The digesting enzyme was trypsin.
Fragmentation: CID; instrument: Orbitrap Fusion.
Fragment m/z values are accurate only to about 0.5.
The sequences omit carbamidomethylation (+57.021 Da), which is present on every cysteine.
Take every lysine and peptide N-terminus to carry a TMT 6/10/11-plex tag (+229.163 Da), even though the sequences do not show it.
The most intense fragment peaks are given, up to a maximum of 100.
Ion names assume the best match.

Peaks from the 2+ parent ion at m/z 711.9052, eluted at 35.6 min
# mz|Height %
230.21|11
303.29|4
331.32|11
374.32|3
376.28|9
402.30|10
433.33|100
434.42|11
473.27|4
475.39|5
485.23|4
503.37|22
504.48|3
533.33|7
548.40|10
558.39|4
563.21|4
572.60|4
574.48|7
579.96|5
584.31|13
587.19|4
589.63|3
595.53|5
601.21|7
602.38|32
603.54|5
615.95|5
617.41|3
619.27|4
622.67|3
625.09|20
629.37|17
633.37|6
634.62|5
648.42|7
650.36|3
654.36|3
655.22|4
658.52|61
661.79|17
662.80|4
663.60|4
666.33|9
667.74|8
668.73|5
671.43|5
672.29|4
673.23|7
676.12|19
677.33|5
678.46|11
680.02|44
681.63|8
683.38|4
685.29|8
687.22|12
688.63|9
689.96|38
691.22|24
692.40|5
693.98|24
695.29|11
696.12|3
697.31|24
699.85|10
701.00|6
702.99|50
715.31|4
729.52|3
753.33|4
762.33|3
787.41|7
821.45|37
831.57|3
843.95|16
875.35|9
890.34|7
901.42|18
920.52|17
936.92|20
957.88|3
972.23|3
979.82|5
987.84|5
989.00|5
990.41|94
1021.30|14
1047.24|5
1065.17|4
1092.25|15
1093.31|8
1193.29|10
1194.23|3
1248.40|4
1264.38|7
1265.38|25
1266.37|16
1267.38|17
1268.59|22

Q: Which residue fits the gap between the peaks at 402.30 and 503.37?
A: For a gap of 101.07, the match is threonine (T), with residue mass 101.05.

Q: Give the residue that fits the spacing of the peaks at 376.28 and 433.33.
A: For a gap of 57.05, the match is glycine (G), with residue mass 57.02.

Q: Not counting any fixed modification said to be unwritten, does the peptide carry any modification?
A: Nope.

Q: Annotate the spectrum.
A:
* 376.28 = y1
* 433.33 = y2
* 548.40 = y3
* 821.45 = y5
* 920.52 = y6
* 331.32 = b1
* 402.30 = b2
* 503.37 = b3
* 602.38 = b4
* 875.35 = b6
* 990.41 = b7
* 485.23 = b3-H2O
* 584.31 = b4-H2O
* 303.29 = a1
* 374.32 = a2
* 475.39 = a3
* 702.99 = p-H2O++
* 434.42 = y2 13C
* 504.48 = b3 13C
* 603.54 = b4 13C

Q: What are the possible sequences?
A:
  TATVLCDGK	confident, 99%